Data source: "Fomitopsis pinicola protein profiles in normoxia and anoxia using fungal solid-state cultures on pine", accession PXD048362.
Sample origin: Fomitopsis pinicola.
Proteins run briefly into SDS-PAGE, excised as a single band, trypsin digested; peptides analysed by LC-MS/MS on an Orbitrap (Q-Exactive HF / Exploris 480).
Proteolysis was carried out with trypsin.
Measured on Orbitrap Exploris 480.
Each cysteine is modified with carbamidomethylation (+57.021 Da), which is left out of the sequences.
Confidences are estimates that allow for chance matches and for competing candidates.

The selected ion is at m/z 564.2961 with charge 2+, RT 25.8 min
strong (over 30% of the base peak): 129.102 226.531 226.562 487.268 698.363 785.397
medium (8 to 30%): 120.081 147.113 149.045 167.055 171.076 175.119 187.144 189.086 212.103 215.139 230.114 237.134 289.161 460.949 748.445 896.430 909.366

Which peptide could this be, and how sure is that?
LTQSPNPGWK
How sure: confident

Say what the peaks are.
487.268	y4
698.363	y6
129.102	y1-H2O
785.397	y7
215.139	b2
896.430	y8-NH3
187.144	a2
147.113	y1

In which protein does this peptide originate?
Flavin reductase like domain-containing protein (FOMPIDRAFT_38483, S8FTC5, Fomitopsis schrenkii), residues 34 to 43.

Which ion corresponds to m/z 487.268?
Peak m/z 487.268 -> y4: the last 4 residues (PGWK), charge 1+.

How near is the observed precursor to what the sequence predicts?
+0.5 ppm, based on a calculated m/z of 564.2958.

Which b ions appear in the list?
b2.